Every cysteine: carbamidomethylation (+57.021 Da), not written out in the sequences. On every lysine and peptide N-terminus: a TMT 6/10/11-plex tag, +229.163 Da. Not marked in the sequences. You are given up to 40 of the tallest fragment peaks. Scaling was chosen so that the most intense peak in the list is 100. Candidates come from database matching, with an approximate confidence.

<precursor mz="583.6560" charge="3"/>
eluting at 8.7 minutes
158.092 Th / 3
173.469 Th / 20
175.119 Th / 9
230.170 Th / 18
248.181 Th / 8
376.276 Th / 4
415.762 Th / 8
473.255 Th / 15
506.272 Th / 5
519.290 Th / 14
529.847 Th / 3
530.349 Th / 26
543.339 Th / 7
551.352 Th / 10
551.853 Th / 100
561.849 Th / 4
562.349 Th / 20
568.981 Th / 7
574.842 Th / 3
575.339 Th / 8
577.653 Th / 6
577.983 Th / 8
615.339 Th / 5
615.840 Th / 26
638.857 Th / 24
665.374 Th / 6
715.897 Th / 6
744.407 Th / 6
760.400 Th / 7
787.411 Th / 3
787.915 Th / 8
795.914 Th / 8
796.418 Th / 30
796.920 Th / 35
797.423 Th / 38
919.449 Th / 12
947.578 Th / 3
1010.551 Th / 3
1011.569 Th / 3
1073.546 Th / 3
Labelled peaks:
175.12 y1 +R
519.29 y5
919.45 y9
638.86 y10 2+ +K
473.26 b2 +QD
415.76 b3 2+ +K
615.84 b7 2+
665.37 b8 2+ +V
715.90 b9 2+ +T
744.41 b10 2+ +G
158.09 y1-NH3
577.65 p-H2O 3+
577.98 p-NH3 3+
230.17 cleaved tag
Proposed peptide: QDKPSTDVTGSR, probability 0.99
Molecular formula: C67[13C]8H127N19[15N]2O26
Calculated monoisotopic mass: 1747.9470 Da
Mass error: -0.5 ppm
Matched intensity: 30%
Bonds covered: 7 of 11
Protein's organism: Chaetomium thermophilum
Measured neutral mass: 1747.946 Da
Stretches of unproven order: Q1-D2, P4-D7

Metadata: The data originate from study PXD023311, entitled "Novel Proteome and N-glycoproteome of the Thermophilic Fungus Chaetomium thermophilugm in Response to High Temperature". The sample was obtained from Thermochaetoides thermophila. Digestion enzyme: trypsin. MS2 spectra: HCD, acquired on Q Exactive Plus.